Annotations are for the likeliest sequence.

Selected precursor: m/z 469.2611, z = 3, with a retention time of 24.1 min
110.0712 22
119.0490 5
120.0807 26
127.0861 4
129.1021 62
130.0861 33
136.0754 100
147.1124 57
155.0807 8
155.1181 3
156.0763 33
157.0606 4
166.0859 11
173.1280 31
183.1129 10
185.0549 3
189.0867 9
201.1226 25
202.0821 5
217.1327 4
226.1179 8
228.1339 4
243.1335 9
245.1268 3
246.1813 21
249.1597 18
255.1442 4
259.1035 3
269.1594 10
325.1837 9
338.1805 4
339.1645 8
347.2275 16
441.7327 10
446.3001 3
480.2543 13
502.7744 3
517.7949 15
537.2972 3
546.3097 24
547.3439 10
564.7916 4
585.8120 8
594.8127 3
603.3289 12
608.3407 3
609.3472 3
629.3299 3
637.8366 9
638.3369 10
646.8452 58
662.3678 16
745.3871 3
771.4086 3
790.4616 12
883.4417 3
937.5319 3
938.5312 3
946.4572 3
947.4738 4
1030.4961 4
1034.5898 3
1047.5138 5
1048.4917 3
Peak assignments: 120.0807 is immonium F, 127.0861 is internal-GP-CO, 129.1021 is y1-H2O, 130.0861 is y1-NH3, 147.1124 is y1, 155.0807 is internal-GP, 173.1280 is a2, 183.1129 is b2-H2O, 201.1226 is b2, 202.0821 is internal-SN, 217.1327 is internal-PF-CO, 245.1268 is internal-PF, 246.1813 is y2, 259.1035 is internal-SNG, 347.2275 is y3, 446.3001 is y4, 517.7949 is y9^2+, 537.2972 is y10-H2O^2+, 546.3097 is y10^2+, 547.3439 is y5, 594.8127 is y11-NH3^2+, 603.3289 is y11^2+, 637.8366 is y12-H2O^2+, 638.3369 is y12-NH3^2+, 646.8452 is y12^2+, 662.3678 is y6, 790.4616 is y7, 937.5319 is y8, 938.5312 is y8 isotope, 1034.5898 is y9
Candidate peptides:
  ISNGPFKDTVTVK, 99%
Molecular formula: C63H104N16O20
Calculated monoisotopic mass: 1404.7613 Da
Explained intensity: 59%
Bond coverage: 12 of 12
Source protein: Cadherin-11 (CDH11, P55287)
Protein positions: 359-371
Taxon: Homo sapiens

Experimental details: Species of origin: Homo sapiens. Experimental condition: material: urine; clinical group: healthy; extract: protein fraction (ultrafiltration retentate, digested); fraction: fraction 6; method: LC-MS/MS, Q Exactive. Ions fragmented via HCD.